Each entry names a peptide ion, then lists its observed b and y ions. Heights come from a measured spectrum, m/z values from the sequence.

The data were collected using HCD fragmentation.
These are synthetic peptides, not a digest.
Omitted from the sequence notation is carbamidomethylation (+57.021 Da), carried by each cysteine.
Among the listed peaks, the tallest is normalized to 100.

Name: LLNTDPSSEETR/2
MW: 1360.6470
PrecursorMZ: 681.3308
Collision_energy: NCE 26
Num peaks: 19
175.1190 2 y1
227.1754 28 b2
276.1666 5 y2
341.2183 15 b3
403.1880 5 y7 2+
405.2092 2 y3
442.2660 6 b4
460.7014 2 y8 2+
534.2518 2 y4
557.2930 24 b5
568.2467 10 y10 2+
621.2839 3 y5
624.7888 4 y11 2+
708.3159 5 y6
805.3687 100 y7
920.3956 26 y8
1021.4432 24 y9
1135.4862 33 y10
1248.5702 2 y11

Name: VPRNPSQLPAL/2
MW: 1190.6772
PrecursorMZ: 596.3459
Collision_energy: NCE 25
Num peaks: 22
132.1019 1 y1
197.1284 1 b2
203.1390 2 y2
300.1918 98 y3
353.2296 1 b3
390.2116 6 b7 2+
413.2758 10 y4
446.7536 15 b8 2+
467.2725 3 b4
495.2800 14 b9 2+
530.7985 23 b10 2+
541.3344 1 y5
546.8116 7 y10 2+
564.3253 1 b5
651.3573 2 b6
725.4192 2 y7
779.4158 17 b7
839.4622 1 y8
892.4999 100 b8
995.5632 1 y9
1060.5898 2 b10
1092.6160 1 y10

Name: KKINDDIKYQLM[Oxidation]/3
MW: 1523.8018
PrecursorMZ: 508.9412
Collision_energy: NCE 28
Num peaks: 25
129.1022 22 b2 2+
166.0532 100 y1
257.1972 3 b2
279.1373 31 y2
300.1792 3 b5 2+
349.6807 3 y5 2+
357.6927 18 b6 2+
370.2813 4 b3
406.2227 4 y6 2+
407.1959 1 y3
414.2347 6 b7 2+
478.2822 7 b8 2+
484.3242 2 b4
559.8138 8 b9 2+
570.2592 7 y4
599.3511 6 b5
623.8431 33 b10 2+
680.3852 78 b11 2+
698.3542 29 y5
698.8607 4 y11 2+
714.3781 22 b6
811.4382 8 y6
827.4622 15 b7
926.4652 2 y7
955.5571 3 b8